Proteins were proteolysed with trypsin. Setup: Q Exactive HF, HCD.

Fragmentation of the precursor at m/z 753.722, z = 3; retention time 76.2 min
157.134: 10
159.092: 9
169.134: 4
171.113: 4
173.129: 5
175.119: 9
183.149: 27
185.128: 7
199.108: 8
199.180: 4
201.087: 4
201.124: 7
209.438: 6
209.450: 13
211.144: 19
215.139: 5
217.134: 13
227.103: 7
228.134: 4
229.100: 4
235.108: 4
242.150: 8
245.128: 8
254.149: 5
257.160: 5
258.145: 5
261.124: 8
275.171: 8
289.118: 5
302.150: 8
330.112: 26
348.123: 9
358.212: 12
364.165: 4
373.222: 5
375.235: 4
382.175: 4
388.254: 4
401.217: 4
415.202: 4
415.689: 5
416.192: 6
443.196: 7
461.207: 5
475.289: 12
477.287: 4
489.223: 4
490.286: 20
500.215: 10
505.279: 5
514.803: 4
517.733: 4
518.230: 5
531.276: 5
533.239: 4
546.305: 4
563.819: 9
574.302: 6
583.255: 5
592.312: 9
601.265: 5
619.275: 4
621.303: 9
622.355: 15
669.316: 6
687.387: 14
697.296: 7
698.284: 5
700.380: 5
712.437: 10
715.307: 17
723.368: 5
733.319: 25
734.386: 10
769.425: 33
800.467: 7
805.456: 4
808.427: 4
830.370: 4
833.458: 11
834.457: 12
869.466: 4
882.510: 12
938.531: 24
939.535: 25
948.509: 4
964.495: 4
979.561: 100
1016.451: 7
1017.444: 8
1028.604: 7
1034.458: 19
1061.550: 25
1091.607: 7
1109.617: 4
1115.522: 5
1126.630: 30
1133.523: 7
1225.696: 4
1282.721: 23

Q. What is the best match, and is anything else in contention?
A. EAM(+15.99)LGTNPFGVFPIFFSIQK - 0.99

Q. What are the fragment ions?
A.
| m/z | ion |
|---|---|
| 171.113 | int(LG) |
| 173.129 | int(SI-CO) |
| 183.149 | int(PI-CO) |
| 201.087 | b_2 |
| 201.124 | int(SI) |
| 211.144 | int(PI) |
| 217.134 | int(PF-CO) |
| 235.108 | int(FS) |
| 242.150 | int(IQ) |
| 245.128 | int(PF) |
| 257.160 | y_2-H2O |
| 258.145 | y_2-NH3 |
| 275.171 | y_2 |
| 302.150 | int(PFG) |
| 330.112 | b_3-H2O |
| 348.123 | b_3 |
| 358.212 | int(FPI) |
| 364.165 | int(FFS-H2O) |
| 382.175 | int(FFS) |
| 388.254 | y_3 |
| 401.217 | int(PFGV) |
| 416.192 | int(NPFG) |
| 443.196 | b_4-H2O |
| 461.207 | b_4 |
| 475.289 | y_4 |
| 490.286 | y_8(2+) |
| 500.215 | b_5-H2O |
| 505.279 | int(FPIF) |
| 518.230 | b_5 |
| 563.819 | y_9(2+) |
| 592.312 | int(PIFFS) |
| 601.265 | b_6-H2O |
| 619.275 | b_6 |
| 622.355 | y_5 |
| 669.316 | b_7-CH4SO |
| 715.307 | b_7-H2O |
| 733.319 | b_7 |
| 769.425 | y_6 |
| 830.370 | b_8 |
| 882.510 | y_7 |
| 979.561 | y_8 |
| 1016.451 | b_10-H2O |
| 1017.444 | b_10-NH3 |
| 1034.458 | b_10 |
| 1115.522 | b_11-H2O |
| 1126.630 | y_9 |
| 1133.523 | b_11 |
| 1225.696 | y_10 |
| 1282.721 | y_11 |
Likely interfering peptide: ALSAEVFTFAYPMVLMDVTR (3+, m/z 754.38): y_1 175.119, b_2 185.128, y_3 375.235, y_5 621.303, y_6 734.386, y_7 833.458, y_8 964.495, y_9 1061.550